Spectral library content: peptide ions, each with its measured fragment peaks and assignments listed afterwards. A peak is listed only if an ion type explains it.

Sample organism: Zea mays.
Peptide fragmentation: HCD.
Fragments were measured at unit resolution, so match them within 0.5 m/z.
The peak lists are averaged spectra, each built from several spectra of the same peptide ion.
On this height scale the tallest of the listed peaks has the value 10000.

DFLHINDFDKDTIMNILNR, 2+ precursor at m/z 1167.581
1821.9 1200 [y15+]; 1709.9 2108 [y14+ 13C]; 1708.8 3541 [y14+]; 1595.8 837 [y13+ 13C]; 1594.8 1151 [y13+]; 1480.7 1380 [y12+ 13C]; 1479.7 2380 [y12+]; 1332.7 2144 [y11+];
1218.6 1791 [y10+ 13C]; 1217.6 4616 [y10+]; 1158.8 4954 [precursor-H2O++]; 1089.5 3121 [y9+]; 1036.7 2688 [y17++]; 980.1 7266 [y16++]; 975.5 2315 [y8+ 13C]; 974.5 5219 [y8+];
873.5 1154 [y7+]; 855.4 2790 [b7+]; 761.4 1312 [y6+ 13C]; 760.4 2323 [y6+]; 629.3 1738 [y5+]; 627.3 1494 [b5+ 13C]; 626.4 3261 [b5+]; 513.2 10000 [b4+];
485.2 3228 [a4+]; 402.2 1800 [y3+]; 263.0 3040 [b2+]; 175.2 2305 [y1+]
Confidence: 99%

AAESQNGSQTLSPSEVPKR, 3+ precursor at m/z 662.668
1114.7 612 [y10+ 13C]; 1113.7 1760 [y10+]; 1013.7 784 [y9+ 13C]; 1012.6 2096 [y9+]; 974.5 650 [b10+]; 956.5 779 [b10-H2O+]; 922.7 1108 [y17++]; 900.6 2556 [y8+ 13C];
899.6 7051 [y8+]; 858.2 1781 [y16++]; 813.5 3076 [y7+ 13C]; 812.6 10000 [y7+]; 750.7 1290 [y14++]; 715.5 3071 [y6+]; 693.5 906 [y13++]; 628.5 1384 [y5+];
621.5 647 [y11++]; 500.4 898 [y4+ 13C]; 499.4 2455 [y4+]; 450.5 1945 [y8++]; 406.8 2522 [y7++]; 401.3 1102 [y3+ 13C]; 400.3 2998 [y3+]; 383.3 982 [y3-NH3+];
358.4 605 [y6++]; 272.2 840 [b3+]; 175.2 1747 [y1+]; 157.2 634 [y1-H2O+]; 143.0 2659 [b2+]
Confidence: 99%

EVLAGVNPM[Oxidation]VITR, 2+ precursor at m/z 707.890
1187.8 996 [y11+ 13C]; 1186.8 1901 [y11+]; 1122.7 2306 [b11-NH3+]; 1074.7 3538 [y10+ 13C]; 1073.7 6084 [y10+]; 1003.6 4424 [y9+ 13C]; 1002.6 8926 [y9+]; 945.6 2336 [y8+];
847.5 4014 [y7+ 13C]; 846.5 8945 [y7+]; 733.5 3630 [y6+ 13C]; 732.5 10000 [y6+]; 683.5 332 [b7+]; 471.3 496 [y4-NH3+]; 452.3 2346 [b5-H2O+]; 395.3 1855 [b4-H2O+];
175.2 1508 [y1+]
Confidence: 99%

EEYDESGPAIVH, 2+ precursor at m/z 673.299
1087.4 1205 [y10+]; 925.3 1063 [y9+ 13C]; 924.4 1647 [y9+]; 809.3 1174 [y8+]; 681.3 1151 [y7+ 13C]; 680.3 2620 [y7+]; 594.3 1172 [y6+ 13C]; 593.2 2544 [y6+];
536.2 1428 [y5+]; 368.1 1069 [y3+]; 259.0 2778 [b2+]; 255.1 4583 [y2+]; 241.1 2214 [b2-H2O+]; 231.0 4050 [a2+]; 156.0 5029 [y1+]; 136.1 10000 [immonium Y]
Confidence: 99%